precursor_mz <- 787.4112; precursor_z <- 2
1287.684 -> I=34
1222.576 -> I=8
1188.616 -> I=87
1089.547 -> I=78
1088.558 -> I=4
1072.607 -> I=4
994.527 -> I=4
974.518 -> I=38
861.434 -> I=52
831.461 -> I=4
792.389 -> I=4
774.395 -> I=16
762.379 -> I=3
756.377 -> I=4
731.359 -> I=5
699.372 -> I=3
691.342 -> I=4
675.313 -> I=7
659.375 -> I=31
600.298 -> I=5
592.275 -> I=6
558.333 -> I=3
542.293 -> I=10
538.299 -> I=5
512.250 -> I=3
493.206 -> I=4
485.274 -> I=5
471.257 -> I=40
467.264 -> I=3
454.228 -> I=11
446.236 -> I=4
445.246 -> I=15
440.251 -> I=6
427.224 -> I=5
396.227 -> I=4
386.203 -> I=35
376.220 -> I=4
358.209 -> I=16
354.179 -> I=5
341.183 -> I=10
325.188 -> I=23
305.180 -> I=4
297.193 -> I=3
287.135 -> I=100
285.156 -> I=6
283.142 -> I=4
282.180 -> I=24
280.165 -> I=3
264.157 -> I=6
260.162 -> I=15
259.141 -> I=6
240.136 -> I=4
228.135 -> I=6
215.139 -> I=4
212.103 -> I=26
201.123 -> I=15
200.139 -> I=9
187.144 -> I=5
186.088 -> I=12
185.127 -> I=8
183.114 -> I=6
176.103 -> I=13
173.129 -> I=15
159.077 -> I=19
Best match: TGQVVDISDTIYPR[Label:13C(6)15N(4)]
Confidence in the match: 99%
Lower-ranked matches: -
PTMs: a heavy SILAC label on R14; Molecular formula: C62[13C]6H110N14[15N]4O24; Precursor mass error: +3.5 ppm; Cleavages seen: 12 of 13; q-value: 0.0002; Species: Homo sapiens; Residues the ladder does not order: T1-G2
Ion assignments:
| m/z | ion |
|---|---|
| 159.077 | b2 |
| 173.129 | int. IS-CO |
| 183.114 | int. IS-H2O |
| 185.127 | y1 |
| 186.088 | int. GQ |
| 187.144 | int. TI-CO |
| 200.139 | int. QV-CO |
| 201.123 | int. IS |
| 215.139 | int. TI |
| 228.135 | int. QV |
| 259.141 | a3 |
| 282.180 | y2 |
| 285.156 | int. GQV |
| 287.135 | b3 |
| 358.209 | a4 |
| 386.203 | b4 |
| 445.246 | y3 |
| 467.264 | b5-H2O |
| 485.274 | b5 |
| 558.333 | y4 |
| 600.298 | b6 |
| 659.375 | y5 |
| 699.372 | y12-H2O^2+ |
| 774.395 | y6 |
| 861.434 | y7 |
| 974.518 | y8 |
| 1089.547 | y9 |
| 1188.616 | y10 |
| 1287.684 | y11 |

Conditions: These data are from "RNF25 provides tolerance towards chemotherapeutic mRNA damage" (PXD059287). This one is from Homo sapiens. Recorded for this sample: strain: HAP1; material: cells; dose: 5 µM; time: 4 hours; extract: diGly (ubiquitin remnant) peptide enrichment. The proteins had been digested by trypsin. Acquired on Q Exactive Plus with HCD.